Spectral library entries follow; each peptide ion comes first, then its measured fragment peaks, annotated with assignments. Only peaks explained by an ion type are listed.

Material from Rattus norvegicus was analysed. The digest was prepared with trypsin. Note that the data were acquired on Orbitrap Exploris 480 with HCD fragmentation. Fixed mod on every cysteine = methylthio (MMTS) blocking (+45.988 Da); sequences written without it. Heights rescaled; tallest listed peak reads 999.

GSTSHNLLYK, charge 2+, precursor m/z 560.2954
Mz=110.071; relInt=384; ann=imm. H
Mz=129.102; relInt=605; ann=y1-H2O
Mz=130.086; relInt=509; ann=y1-NH3
Mz=136.076; relInt=469; ann=imm. Y
Mz=145.060; relInt=119; ann=b2
Mz=147.113; relInt=999; ann=y1
Mz=228.097; relInt=142; ann=b3-H2O
Mz=310.176; relInt=715; ann=y2
Mz=394.226; relInt=219; ann=y6++
Mz=423.257; relInt=111; ann=y3
Mz=437.740; relInt=184; ann=y7++
Mz=479.260; relInt=171; ann=y8-H2O++
Mz=488.264; relInt=351; ann=y8++
Mz=531.782; relInt=188; ann=y9++
Mz=536.347; relInt=83; ann=y4
Mz=551.289; relInt=356; ann=precursor-H2O++
Mz=584.244; relInt=149; ann=b6
Mz=650.383; relInt=226; ann=y5
Mz=697.327; relInt=381; ann=b7
Mz=782.415; relInt=109; ann=a8
Mz=787.444; relInt=375; ann=y6
Mz=793.383; relInt=74; ann=b8-NH3
Mz=810.415; relInt=465; ann=b8
Mz=874.480; relInt=304; ann=y7
Mz=973.473; relInt=174; ann=b9
Mz=975.529; relInt=76; ann=y8
Posterior probability: 99%